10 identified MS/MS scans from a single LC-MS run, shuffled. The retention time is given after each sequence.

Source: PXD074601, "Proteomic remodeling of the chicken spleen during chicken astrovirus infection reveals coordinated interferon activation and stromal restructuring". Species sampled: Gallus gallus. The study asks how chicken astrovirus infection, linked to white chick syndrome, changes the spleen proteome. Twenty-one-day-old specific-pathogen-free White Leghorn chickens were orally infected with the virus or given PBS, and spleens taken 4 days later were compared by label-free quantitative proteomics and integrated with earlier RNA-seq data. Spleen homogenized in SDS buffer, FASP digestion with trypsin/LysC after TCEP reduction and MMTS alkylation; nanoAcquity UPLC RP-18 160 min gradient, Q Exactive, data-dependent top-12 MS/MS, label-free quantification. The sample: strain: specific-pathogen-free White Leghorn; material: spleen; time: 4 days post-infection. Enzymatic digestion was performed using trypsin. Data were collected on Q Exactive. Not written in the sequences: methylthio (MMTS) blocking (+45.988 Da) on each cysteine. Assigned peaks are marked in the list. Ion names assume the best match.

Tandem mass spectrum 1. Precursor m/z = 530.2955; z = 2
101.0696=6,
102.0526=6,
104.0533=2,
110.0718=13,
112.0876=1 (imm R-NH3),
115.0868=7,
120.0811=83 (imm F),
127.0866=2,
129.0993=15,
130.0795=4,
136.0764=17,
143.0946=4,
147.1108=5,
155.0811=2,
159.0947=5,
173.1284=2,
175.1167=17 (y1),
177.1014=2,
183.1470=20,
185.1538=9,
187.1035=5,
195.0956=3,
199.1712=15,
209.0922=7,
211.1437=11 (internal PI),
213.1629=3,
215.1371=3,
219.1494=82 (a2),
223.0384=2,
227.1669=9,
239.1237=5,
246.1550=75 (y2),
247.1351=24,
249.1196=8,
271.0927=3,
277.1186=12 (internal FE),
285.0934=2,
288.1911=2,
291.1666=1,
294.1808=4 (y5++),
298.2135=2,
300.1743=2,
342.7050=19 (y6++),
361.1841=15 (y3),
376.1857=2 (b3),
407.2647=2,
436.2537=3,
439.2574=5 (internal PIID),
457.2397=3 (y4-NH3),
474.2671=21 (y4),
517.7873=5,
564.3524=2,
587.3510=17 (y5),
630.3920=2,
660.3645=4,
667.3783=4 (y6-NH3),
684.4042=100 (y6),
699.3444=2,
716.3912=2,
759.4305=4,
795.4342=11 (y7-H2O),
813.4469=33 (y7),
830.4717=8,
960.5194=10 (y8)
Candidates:
1) VFEPIIDAR	99%
Another precursor seems to contribute: LLAVEGSVLR (2+), giving b3 298.2135, y6 660.3645, y7 759.4305, y8 830.4717
Elution time: 82.7 minutes

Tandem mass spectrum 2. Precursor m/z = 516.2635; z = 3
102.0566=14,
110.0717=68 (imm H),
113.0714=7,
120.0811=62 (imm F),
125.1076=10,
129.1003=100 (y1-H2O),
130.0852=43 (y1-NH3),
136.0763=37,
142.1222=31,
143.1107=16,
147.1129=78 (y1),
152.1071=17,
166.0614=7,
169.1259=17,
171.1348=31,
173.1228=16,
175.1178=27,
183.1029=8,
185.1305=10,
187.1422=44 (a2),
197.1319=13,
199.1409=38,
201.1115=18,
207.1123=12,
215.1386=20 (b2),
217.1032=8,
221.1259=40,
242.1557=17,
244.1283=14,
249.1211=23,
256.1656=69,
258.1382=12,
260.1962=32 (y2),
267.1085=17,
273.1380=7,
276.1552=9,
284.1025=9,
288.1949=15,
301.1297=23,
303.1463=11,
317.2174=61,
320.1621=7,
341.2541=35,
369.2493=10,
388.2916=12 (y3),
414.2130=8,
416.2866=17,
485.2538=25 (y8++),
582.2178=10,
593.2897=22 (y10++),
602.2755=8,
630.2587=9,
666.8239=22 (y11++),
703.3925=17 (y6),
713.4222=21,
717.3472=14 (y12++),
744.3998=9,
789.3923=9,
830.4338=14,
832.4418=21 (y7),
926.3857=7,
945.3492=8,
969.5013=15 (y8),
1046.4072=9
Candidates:
1) LTFSEHEAEDKLK	99%
Elution time: 55.2 minutes

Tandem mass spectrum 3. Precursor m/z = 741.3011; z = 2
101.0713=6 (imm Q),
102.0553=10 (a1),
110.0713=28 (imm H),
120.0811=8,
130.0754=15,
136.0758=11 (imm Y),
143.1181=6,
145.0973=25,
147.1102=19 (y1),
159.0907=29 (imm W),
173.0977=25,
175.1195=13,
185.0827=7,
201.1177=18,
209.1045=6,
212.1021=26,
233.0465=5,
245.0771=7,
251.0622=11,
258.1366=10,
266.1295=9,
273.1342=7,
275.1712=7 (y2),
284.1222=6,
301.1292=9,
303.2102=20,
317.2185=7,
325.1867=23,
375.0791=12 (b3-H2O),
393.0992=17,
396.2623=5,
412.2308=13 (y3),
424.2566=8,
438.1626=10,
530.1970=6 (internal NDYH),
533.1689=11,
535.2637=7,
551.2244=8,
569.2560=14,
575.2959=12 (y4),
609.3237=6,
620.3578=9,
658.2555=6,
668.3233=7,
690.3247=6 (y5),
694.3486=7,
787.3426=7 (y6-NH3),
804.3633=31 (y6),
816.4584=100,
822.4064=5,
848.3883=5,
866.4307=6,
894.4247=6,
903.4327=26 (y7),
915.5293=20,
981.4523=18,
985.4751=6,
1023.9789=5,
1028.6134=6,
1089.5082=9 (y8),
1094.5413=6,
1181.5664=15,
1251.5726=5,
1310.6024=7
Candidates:
1) ECNWVNDYHQK	99%
Another precursor seems to contribute: TAESLDEQYEGLK (2+), giving y3 317.2185, y5 609.3237, y7 866.4307, y8 981.4523, y9 1094.5413, y10 1181.5664
Elution time: 65.2 minutes

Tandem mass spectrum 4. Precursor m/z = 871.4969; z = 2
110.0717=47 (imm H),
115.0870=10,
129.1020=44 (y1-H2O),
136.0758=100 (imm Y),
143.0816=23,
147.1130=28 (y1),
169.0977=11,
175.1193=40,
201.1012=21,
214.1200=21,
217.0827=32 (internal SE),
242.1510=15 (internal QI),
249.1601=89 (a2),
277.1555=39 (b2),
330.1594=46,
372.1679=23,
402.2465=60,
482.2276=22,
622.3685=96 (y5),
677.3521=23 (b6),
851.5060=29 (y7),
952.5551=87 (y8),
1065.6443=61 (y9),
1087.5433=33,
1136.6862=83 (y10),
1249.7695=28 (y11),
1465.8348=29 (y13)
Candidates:
1) YISELAITTKPHQIK	99%
Elution time: 62.7 minutes

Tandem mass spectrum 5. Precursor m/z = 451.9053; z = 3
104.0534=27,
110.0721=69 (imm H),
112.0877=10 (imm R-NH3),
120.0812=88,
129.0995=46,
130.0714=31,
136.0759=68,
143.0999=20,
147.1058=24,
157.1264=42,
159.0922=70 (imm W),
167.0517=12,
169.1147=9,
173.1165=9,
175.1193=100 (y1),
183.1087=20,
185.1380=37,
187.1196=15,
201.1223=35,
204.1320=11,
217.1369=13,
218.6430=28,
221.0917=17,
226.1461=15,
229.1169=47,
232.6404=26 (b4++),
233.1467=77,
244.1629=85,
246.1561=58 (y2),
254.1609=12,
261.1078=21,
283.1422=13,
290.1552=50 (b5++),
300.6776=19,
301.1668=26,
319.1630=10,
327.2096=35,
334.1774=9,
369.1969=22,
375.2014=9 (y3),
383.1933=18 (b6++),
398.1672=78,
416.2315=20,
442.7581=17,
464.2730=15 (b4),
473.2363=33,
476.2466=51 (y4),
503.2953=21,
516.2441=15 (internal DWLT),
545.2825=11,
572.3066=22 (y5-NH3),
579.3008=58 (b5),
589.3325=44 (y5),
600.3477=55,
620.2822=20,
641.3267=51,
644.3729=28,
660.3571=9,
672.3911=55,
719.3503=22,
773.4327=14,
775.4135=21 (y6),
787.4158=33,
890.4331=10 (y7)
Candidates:
1) RVAHDWLTEAR	99%
Elution time: 45.5 minutes

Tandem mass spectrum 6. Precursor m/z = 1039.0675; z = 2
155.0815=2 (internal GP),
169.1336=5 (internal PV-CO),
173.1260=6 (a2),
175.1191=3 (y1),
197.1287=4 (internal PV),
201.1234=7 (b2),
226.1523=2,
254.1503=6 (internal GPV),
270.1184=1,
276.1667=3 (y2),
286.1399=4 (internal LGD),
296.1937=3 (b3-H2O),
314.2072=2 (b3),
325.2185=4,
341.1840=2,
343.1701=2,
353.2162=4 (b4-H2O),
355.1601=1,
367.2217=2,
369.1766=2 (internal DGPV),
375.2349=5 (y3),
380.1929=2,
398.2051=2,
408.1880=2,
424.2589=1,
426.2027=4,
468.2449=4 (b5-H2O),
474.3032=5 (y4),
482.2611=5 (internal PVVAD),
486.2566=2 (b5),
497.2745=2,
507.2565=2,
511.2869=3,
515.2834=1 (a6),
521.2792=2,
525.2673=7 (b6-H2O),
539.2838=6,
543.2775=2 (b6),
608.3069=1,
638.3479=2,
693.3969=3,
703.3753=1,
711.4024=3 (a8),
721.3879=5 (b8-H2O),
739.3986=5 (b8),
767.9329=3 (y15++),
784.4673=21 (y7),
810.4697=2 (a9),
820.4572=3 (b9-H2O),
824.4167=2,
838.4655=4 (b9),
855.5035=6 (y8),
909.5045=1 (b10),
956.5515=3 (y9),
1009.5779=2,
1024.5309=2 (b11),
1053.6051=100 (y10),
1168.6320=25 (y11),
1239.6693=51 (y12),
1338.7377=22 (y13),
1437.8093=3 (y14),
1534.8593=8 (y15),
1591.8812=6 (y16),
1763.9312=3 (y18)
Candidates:
1) SLLGDGPVVADPTAPNVVVTR	99%
Elution time: 110.5 minutes

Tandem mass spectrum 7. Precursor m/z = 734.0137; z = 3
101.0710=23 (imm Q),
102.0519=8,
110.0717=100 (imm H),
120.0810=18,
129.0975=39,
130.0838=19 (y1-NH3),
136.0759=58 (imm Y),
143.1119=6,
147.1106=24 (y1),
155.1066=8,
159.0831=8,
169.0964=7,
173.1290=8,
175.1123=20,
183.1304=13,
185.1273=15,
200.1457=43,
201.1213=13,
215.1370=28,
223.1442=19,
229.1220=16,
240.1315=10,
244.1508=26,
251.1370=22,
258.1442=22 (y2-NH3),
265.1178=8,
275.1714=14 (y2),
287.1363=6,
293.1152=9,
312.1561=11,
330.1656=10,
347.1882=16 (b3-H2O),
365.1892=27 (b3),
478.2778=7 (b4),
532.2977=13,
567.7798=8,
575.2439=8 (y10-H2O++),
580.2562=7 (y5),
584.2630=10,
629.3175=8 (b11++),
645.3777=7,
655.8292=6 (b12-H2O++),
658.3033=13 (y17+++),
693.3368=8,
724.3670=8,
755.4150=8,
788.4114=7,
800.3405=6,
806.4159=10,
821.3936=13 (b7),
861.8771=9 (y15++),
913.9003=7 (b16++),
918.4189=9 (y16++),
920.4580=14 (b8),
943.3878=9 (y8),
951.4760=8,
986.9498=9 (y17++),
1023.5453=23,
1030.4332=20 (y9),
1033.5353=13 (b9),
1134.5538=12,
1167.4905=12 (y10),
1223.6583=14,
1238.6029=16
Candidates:
1) NIHINDNVLHSAYECGVQK	99%
Elution time: 93.8 minutes

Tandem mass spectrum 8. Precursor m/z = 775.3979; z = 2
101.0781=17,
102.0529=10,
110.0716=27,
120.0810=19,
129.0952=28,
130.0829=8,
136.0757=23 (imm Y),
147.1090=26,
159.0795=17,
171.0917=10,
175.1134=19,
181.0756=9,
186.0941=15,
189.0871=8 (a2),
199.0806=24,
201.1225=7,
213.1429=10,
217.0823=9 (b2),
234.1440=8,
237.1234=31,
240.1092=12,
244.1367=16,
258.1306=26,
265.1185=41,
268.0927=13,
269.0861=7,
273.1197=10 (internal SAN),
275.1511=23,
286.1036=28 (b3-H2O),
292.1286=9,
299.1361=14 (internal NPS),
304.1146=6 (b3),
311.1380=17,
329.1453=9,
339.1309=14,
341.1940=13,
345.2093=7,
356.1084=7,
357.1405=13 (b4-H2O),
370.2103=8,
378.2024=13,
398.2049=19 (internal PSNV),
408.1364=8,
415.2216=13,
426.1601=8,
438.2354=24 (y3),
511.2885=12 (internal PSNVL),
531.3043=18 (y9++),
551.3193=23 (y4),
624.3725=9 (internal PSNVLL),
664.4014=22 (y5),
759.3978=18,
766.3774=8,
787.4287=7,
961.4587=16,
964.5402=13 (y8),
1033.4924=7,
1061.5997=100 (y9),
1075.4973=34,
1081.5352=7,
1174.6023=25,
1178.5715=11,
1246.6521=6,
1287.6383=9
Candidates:
1) ESSANPSNVLLYQK	99%
Elution time: 71.8 minutes

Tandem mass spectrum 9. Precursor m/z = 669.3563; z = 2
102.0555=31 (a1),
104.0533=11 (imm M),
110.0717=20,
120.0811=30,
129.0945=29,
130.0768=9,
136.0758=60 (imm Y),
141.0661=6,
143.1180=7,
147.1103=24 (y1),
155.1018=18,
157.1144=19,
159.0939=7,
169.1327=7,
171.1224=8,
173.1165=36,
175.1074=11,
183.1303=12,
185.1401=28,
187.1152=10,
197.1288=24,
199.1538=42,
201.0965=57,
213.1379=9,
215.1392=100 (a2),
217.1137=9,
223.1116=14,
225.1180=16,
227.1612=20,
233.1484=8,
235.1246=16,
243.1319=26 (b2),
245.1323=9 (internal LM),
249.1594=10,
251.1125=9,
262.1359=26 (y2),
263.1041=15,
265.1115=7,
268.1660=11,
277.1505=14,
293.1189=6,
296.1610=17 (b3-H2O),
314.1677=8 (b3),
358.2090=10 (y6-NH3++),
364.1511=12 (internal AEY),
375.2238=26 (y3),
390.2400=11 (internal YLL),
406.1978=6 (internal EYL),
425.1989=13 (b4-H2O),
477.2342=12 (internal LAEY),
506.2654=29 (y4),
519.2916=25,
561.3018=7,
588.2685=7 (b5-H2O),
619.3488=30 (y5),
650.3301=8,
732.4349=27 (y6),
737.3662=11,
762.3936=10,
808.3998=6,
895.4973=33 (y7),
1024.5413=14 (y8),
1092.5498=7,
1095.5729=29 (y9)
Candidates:
1) ELAEYLLMLDK	99%
Elution time: 140.4 minutes

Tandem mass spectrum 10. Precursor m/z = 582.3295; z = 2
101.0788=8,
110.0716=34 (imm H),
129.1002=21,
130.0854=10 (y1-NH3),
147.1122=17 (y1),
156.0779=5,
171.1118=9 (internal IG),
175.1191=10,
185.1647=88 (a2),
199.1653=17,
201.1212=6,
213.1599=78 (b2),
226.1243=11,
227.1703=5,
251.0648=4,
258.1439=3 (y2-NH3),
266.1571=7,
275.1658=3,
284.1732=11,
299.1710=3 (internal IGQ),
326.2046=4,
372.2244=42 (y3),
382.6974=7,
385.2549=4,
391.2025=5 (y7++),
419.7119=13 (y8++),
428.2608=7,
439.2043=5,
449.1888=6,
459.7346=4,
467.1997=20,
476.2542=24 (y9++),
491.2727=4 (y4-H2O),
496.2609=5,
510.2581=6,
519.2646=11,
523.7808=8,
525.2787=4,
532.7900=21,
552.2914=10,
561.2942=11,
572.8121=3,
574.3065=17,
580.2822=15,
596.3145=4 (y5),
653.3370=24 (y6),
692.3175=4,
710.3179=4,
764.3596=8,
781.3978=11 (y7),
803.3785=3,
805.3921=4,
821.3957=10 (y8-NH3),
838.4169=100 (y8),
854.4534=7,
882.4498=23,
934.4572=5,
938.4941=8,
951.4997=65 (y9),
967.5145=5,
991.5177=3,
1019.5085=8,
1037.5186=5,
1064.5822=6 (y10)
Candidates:
1) VLIGQGSHPQK	99%
Elution time: 25.0 minutes